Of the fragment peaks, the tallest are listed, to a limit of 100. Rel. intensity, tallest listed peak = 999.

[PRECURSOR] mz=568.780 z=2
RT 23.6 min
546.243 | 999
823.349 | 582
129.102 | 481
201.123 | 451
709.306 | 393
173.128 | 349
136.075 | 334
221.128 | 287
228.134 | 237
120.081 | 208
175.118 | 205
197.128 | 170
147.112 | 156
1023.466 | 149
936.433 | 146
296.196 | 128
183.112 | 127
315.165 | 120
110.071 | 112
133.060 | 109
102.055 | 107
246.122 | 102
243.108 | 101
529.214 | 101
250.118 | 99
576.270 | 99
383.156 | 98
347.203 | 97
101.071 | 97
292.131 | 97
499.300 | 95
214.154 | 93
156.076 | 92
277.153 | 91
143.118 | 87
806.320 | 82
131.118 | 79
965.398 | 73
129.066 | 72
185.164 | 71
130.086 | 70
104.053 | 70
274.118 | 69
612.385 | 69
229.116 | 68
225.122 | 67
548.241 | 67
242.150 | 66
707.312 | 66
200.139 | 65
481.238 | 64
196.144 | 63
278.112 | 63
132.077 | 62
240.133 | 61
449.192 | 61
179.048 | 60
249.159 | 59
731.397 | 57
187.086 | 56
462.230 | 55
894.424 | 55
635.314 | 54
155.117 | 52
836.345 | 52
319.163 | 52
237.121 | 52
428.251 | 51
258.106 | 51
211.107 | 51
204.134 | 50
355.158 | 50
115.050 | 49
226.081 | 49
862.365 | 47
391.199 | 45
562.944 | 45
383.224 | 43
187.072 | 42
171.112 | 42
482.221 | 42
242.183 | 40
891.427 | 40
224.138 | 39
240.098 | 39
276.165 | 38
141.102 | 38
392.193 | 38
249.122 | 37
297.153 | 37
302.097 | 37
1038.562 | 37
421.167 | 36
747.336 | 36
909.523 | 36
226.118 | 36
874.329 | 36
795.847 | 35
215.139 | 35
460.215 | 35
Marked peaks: y1 175.118; y3 449.192; y4 546.243; y5 709.306; y5^2+ 355.158; y6 823.349; y7 936.433; y8 1023.466; b2 201.123; b4 428.251; y4-NH3 529.214; y6-NH3 806.320; b2-H2O 183.112; b3-H2O 296.196; a2 173.128; internal IN-CO 200.139; internal IN 228.134; internal NY-CO 250.118; internal NY 278.112; internal SIN-H2O 297.153; internal SIN 315.165; internal INY 391.199; imm. Y 136.075
Match: LSINYPNC[Carbamidomethyl]R
Certainty: confident, 99%
Modifications: carbamidomethylation on C8
Formula: C48H77N15O15S
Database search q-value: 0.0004
Observed mass: 1135.545 Da
Peptide ends: one end was not made by the enzyme

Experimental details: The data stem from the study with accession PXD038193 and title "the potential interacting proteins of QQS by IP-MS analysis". Sample source (organism): Arabidopsis thaliana. Sample details: material: anthers; time: flower stage 12-15; genotype: QQS overexpression (35S:QQS-GFP); extract: anti-GFP immunoprecipitation. Digestion: trypsin. Fragment spectra were generated by HCD and measured on LTQ.